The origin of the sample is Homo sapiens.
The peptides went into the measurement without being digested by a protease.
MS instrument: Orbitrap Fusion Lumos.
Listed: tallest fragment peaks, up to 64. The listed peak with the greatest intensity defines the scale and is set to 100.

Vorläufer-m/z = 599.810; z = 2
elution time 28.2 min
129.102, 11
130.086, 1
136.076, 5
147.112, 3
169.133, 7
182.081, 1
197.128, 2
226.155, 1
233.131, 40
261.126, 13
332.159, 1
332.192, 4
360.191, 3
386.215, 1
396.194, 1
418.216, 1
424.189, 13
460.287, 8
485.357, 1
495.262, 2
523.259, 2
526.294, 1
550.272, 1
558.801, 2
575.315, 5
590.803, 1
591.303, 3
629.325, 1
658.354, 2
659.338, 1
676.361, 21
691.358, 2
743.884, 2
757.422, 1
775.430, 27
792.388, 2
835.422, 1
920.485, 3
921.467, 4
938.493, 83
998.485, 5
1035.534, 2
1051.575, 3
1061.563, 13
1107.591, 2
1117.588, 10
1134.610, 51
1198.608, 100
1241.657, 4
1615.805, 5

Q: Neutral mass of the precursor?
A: Computed: 1197.605 Da. Method: (m/z − 1.00728) × 2.

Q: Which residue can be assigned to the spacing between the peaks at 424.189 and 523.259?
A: The match is valine (V): gap 99.070, residue mass 99.068.

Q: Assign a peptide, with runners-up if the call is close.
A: M[+15.9949]IYVTDKGQK (firm, 99%)

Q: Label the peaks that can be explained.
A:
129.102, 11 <y1-H2O+>
130.086, 1 <y1-NH3+>
136.076, 5 <Imm-Y>
147.112, 3 <y1+>
169.133, 7 <unknown>
182.081, 1 <unknown>
197.128, 2 <b2-CH4SO+>
226.155, 1 <unknown>
233.131, 40 <a2+>
261.126, 13 <b2+>
332.159, 1 <unknown>
332.192, 4 <y3+>
360.191, 3 <b3-CH4SO+>
386.215, 1 <unknown>
396.194, 1 <a3+>
418.216, 1 <unknown>
424.189, 13 <b3+>
460.287, 8 <y4+>
485.357, 1 <unknown>
495.262, 2 <a4+>
523.259, 2 <b4+>
526.294, 1 <y9++>
550.272, 1 <unknown>
558.801, 2 <unknown>
575.315, 5 <y5+>
590.803, 1 <prec-H2O++>
591.303, 3 <unknown>
629.325, 1 <unknown>
658.354, 2 <y6-H2O+>
659.338, 1 <y6-NH3+>
676.361, 21 <y6+>
691.358, 2 <unknown>
743.884, 2 <unknown>
757.422, 1 <y7-H2O+>
775.430, 27 <y7+>
792.388, 2 <unknown>
835.422, 1 <unknown>
920.485, 3 <y8-H2O+>
921.467, 4 <y8-NH3+>
938.493, 83 <y8+>
998.485, 5 <unknown>
1035.534, 2 <unknown>
1051.575, 3 <y9+>
1061.563, 13 <unknown>
1107.591, 2 <unknown>
1117.588, 10 <unknown>
1134.610, 51 <unknown>
1198.608, 100 <prec+>
1241.657, 4 <unknown>
1615.805, 5 <unknown>